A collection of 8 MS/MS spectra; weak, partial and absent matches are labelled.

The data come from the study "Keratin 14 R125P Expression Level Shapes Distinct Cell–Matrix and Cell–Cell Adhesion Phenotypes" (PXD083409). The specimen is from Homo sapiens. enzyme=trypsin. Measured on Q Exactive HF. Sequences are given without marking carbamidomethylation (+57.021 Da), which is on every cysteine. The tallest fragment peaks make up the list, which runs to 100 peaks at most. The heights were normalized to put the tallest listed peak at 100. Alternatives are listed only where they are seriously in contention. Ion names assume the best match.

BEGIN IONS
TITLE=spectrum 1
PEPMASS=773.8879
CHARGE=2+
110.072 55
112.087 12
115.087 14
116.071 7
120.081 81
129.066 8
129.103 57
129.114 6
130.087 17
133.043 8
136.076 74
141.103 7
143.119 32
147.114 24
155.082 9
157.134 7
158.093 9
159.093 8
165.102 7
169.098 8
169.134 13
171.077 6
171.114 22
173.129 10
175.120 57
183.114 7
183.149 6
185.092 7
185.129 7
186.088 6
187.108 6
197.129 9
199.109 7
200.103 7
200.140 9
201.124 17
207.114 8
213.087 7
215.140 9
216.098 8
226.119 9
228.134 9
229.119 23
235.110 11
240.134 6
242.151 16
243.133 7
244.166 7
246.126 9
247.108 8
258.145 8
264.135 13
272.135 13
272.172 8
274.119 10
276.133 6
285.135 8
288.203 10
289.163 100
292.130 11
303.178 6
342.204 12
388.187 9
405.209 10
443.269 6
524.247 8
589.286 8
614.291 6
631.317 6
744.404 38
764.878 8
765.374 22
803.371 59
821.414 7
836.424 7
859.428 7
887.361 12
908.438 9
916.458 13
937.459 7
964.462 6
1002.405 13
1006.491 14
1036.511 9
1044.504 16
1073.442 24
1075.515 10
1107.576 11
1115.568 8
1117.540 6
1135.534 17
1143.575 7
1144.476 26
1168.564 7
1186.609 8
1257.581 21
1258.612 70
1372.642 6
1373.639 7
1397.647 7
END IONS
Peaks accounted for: 175.120 (y1+); 289.163 (y2+); 631.317 (y5+); 744.404 (y6+); 859.428 (y7+); 1006.491 (y8+); 1135.534 (y9+); 803.371 (b6+); 916.458 (b7+); 1044.504 (b8+); 1143.575 (b9+); 1258.612 (b10+); 1372.642 (b11+); 158.093 (y1-NH3+); 272.135 (y2-NH3+); 614.291 (y5-NH3+); 1117.540 (y9-H2O+); 524.247 (b4-NH3+); 228.134 (a2+); 764.878 (p-H2O++); 765.374 (p-NH3++); 112.087 (Imm-R-NH3); 120.081 (Imm-F); 129.114 (Imm-R); 1373.639 (b11+ isotope)
Likeliest peptide: [Formyl]-NLREFDLQVDNR (possible, 55%)
Observed mass: 1545.761 Da

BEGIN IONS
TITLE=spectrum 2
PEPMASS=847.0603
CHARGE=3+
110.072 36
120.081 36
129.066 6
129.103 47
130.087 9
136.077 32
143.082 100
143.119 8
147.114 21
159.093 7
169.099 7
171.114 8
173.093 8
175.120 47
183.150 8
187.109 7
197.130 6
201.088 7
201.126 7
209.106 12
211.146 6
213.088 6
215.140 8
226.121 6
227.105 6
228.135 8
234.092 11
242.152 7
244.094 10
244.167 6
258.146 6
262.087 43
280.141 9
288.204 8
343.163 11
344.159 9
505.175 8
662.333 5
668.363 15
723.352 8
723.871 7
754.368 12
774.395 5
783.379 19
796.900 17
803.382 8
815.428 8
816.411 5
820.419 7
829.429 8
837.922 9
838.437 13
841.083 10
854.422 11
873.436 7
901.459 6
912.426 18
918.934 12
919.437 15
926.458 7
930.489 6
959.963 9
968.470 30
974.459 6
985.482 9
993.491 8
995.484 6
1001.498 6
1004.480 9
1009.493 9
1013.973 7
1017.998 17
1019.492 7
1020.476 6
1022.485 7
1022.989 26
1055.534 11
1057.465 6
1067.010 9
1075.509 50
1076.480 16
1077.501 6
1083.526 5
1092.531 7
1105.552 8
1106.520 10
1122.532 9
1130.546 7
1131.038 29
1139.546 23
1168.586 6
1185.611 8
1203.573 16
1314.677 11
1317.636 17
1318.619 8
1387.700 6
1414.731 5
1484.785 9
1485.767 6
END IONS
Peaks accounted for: 175.120 (y1+); 668.363 (y5+); 783.379 (y6+); 912.426 (y7+); 1203.573 (y9+); 1317.636 (y10+); 723.352 (y11++); 796.900 (y12++); 854.422 (y13++); 918.934 (y14++); 968.470 (y15++); 1017.998 (y16++); 1075.509 (y17++); 1139.546 (y18++); 262.087 (b2+); 505.175 (b4+); 1057.465 (b17++); 959.963 (y15-NH3++); 1009.493 (y16-NH3++); 1067.010 (y17-NH3++); 1130.546 (y18-H2O++); 1131.038 (y18-NH3++); 234.092 (a2+); 228.135 (internal IN); 244.094 (internal QD); 343.163 (internal QDV); 110.072 (Imm-H); 120.081 (Imm-F); 136.077 (Imm-Y); 919.437 (y14++ isotope)
Likeliest peptide: [Carbamyl]-SMQDVVEDFKNKYEDEINHR (possible, 60%)
Observed mass: 2538.159 Da

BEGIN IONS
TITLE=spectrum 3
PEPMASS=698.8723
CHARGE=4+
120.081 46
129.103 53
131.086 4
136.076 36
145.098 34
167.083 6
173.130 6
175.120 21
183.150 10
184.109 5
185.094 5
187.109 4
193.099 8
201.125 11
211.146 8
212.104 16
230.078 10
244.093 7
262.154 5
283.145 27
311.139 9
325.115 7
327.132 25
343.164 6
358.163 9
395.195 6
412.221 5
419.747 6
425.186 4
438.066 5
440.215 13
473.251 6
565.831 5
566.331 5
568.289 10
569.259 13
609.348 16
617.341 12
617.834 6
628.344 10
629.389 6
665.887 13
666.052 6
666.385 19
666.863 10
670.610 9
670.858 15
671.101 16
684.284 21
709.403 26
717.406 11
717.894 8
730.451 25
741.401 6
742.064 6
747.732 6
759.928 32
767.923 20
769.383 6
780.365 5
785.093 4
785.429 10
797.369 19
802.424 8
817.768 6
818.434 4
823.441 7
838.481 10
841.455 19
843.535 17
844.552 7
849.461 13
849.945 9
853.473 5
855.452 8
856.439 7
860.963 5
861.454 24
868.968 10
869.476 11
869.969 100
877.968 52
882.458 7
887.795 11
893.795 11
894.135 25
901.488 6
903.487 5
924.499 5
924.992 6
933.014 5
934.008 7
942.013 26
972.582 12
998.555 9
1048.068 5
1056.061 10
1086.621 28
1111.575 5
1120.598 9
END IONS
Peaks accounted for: none made
Likeliest peptide: no peptide assigned
Observed mass: 2791.460 Da

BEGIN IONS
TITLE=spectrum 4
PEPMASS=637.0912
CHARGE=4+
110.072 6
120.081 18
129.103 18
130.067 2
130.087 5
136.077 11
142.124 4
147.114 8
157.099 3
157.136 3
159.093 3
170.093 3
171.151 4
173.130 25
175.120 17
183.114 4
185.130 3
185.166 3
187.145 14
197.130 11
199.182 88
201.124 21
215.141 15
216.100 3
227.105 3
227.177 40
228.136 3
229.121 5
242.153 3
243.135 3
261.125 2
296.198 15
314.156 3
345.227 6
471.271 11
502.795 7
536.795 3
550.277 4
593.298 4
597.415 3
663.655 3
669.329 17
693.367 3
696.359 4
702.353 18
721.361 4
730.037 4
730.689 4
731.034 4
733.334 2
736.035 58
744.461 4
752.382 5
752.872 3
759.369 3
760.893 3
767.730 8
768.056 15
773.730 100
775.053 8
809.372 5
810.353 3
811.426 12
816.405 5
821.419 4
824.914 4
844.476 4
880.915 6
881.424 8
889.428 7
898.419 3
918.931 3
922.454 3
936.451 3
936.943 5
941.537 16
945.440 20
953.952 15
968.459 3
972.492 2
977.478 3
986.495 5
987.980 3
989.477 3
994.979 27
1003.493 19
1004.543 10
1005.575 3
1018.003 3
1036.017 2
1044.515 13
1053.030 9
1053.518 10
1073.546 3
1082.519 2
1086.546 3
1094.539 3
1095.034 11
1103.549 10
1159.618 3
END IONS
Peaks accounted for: none made
Likeliest peptide: no reliable match
Observed mass: 2544.336 Da

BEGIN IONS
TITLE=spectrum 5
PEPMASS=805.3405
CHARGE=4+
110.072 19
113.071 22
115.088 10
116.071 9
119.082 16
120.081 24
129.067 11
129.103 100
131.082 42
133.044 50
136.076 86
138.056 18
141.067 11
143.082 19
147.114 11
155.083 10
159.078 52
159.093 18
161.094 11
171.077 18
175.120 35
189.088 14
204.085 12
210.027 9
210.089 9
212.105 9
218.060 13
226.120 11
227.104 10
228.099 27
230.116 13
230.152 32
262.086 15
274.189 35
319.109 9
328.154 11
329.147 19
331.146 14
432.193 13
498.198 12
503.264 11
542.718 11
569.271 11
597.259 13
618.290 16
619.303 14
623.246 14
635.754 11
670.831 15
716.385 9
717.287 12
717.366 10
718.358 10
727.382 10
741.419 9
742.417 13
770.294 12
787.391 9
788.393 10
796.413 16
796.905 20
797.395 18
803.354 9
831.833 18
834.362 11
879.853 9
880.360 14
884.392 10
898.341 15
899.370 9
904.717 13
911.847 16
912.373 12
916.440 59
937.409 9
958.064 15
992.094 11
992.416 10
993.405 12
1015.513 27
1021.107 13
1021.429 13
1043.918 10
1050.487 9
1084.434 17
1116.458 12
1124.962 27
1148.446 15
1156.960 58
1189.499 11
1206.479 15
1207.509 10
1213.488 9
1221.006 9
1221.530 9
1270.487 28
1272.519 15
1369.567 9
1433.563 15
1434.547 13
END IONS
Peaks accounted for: 147.114 (y1+); 770.294 (y5+); 898.341 (y6+); 1084.434 (y7+); 542.718 (y7++); 1213.488 (y8+); 1270.487 (y9+); 635.754 (y9++); 1433.563 (y10+); 717.287 (y10++); 831.833 (y12++); 911.847 (y13++); 993.405 (y14++); 1043.918 (y15++); 1156.960 (y17++); 1221.006 (y18++); 904.717 (y21+++); 958.064 (y22+++); 159.078 (b2+); 129.103 (y1-H2O+); 834.362 (y6-CH4SO+); 1369.567 (y10-CH4SO+); 879.853 (y13-CH4SO++); 1124.962 (y17-CH4SO++); 1148.446 (y17-NH3++); 141.067 (b2-H2O+); 228.099 (b3-H2O+); 329.147 (b4-H2O+); 884.392 (b16-H2O++); 131.082 (a2+); 319.109 (internal TCG); 331.146 (internal CGL); 432.193 (internal QM[Oxidation]K[Formyl]); 133.044 (Imm-C(cam)); 136.076 (Imm-Y); 159.093 (Imm-W); 880.360 (y13-CH4SO++ isotope)
Likeliest peptide: ASSTCGLTKPETYCTQYGEWQM[Oxidation]K[Formyl]CCK (possible, 45%)
Observed mass: 3217.333 Da

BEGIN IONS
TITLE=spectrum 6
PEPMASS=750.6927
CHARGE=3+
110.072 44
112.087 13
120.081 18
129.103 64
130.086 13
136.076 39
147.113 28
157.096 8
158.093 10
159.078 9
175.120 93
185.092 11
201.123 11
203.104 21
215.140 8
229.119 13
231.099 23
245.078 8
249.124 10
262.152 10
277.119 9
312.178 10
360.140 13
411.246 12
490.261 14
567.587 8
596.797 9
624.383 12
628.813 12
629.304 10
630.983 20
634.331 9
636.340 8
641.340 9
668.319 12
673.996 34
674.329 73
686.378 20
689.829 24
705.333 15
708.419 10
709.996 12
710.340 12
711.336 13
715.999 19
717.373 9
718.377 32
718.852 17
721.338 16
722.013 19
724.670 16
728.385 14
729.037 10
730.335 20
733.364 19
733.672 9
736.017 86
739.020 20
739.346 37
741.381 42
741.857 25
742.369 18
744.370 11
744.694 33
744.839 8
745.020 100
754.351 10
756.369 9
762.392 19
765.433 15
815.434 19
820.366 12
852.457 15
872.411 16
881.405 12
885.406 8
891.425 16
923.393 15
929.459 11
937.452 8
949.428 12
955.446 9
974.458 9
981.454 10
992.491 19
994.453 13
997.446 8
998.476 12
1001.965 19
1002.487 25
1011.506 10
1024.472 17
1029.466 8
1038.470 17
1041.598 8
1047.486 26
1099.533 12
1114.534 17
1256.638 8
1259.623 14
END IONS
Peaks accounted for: none made
Likeliest peptide: no confident match
Observed mass: 2249.056 Da

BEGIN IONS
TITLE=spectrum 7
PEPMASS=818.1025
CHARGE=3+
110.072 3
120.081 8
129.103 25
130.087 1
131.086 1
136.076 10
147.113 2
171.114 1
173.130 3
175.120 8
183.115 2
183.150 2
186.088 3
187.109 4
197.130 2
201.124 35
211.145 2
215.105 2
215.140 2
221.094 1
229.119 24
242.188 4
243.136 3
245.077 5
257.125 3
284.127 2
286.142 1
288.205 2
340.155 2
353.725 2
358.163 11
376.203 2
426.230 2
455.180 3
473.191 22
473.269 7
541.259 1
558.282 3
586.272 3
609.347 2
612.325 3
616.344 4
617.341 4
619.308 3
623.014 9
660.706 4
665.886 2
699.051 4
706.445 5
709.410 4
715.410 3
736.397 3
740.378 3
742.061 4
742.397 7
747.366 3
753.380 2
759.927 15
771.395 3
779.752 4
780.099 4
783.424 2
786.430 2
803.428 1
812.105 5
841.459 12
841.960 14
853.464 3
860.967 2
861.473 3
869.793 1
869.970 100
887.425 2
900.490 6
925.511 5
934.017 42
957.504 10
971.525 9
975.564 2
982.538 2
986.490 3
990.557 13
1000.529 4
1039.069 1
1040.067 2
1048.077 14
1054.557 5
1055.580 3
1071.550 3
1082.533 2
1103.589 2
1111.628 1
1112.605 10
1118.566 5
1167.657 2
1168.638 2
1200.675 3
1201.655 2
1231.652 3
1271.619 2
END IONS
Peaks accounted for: 175.120 (y1+); 609.347 (y10++); 665.886 (y11++); 709.410 (y12++); 759.927 (y13++); 841.459 (y14++); 869.970 (y15++); 934.017 (y16++); 990.557 (y17++); 1048.077 (y18++); 699.051 (y18+++); 1112.605 (y19++); 742.061 (y19+++); 229.119 (b2+); 358.163 (b3+); 473.191 (b4+); 586.272 (b5+); 771.395 (b7+); 1039.069 (b18++); 612.325 (y5-NH3+); 740.378 (y6-NH3+); 853.464 (y7-NH3+); 1000.529 (y8-NH3+); 860.967 (y15-H2O++); 925.511 (y16-NH3++); 1103.589 (y19-H2O++); 340.155 (b3-H2O+); 455.180 (b4-H2O+); 753.380 (b7-H2O+); 201.124 (a2+); 558.282 (a5+); 812.105 (p-H2O+++); 215.140 (internal LE-CO); 221.094 (internal GY); 242.188 (internal LK); 243.136 (internal LE); 245.077 (internal ED); 120.081 (Imm-F); 136.076 (Imm-Y); 742.397 (y19+++ isotope); 841.960 (y14++ isotope); 861.473 (y15-H2O++ isotope)
Likeliest peptide: DLEDLKGYTSLSLFLQRPNSR (confident, 99%)
Taxon: Homo sapiens
Observed mass: 2451.286 Da

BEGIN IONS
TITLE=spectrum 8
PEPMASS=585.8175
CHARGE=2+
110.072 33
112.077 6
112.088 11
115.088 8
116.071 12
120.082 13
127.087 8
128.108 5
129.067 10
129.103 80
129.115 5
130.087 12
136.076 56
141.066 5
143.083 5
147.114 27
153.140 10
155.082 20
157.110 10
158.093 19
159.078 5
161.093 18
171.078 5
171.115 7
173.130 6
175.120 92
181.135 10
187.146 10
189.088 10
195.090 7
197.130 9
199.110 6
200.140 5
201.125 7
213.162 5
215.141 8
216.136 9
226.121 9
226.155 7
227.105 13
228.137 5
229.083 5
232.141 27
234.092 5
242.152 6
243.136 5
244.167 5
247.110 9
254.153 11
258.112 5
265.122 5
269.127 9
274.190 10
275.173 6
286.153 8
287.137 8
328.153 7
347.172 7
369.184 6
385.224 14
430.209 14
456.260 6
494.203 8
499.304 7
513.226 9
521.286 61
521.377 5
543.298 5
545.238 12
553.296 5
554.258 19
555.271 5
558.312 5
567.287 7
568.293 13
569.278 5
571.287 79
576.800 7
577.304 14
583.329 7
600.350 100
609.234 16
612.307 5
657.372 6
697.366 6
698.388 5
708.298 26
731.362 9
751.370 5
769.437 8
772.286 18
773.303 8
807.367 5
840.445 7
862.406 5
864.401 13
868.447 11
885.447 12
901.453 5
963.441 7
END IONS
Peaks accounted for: 175.120 (y1+); 600.350 (y5+); 385.224 (b3+); 456.260 (b4+); 571.287 (b5+); 157.110 (y1-H2O+); 158.093 (y1-NH3+); 286.153 (y2-NH3+); 583.329 (y5-NH3+); 697.366 (y6-H2O+); 554.258 (b5-NH3+); 369.184 (b7-H2O++); 129.115 (a1+); 577.304 (p-NH3++); 112.088 (Imm-R-NH3)
Likeliest peptide: RLDADPSLQR (confident, 99%)
Taxon: Homo sapiens
Observed mass: 1169.620 Da